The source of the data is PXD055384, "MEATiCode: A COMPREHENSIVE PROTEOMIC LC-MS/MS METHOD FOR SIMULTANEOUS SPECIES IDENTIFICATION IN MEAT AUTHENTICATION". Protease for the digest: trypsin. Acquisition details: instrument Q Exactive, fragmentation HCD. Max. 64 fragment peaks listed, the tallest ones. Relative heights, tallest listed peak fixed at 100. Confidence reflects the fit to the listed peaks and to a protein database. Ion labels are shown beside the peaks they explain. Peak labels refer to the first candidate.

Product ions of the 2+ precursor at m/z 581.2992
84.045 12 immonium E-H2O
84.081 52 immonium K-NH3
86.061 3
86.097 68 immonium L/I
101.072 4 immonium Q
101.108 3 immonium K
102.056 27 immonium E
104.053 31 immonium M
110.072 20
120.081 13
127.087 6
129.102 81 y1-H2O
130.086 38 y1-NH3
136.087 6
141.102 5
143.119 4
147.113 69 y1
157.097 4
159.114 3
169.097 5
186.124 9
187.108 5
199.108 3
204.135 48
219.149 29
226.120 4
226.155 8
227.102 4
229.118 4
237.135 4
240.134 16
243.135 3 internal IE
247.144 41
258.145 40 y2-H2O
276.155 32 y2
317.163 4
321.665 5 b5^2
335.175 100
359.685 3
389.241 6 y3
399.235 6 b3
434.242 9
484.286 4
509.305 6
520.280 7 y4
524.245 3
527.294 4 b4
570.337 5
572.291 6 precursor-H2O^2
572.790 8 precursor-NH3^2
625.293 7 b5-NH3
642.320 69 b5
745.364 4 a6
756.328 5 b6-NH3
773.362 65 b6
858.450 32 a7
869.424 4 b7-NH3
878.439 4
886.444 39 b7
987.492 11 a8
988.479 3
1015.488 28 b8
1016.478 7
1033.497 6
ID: RIEQDMIEK, 50%; alternatively RIEQDMLEK, 50%
Leucine and isoleucine cannot be told apart here.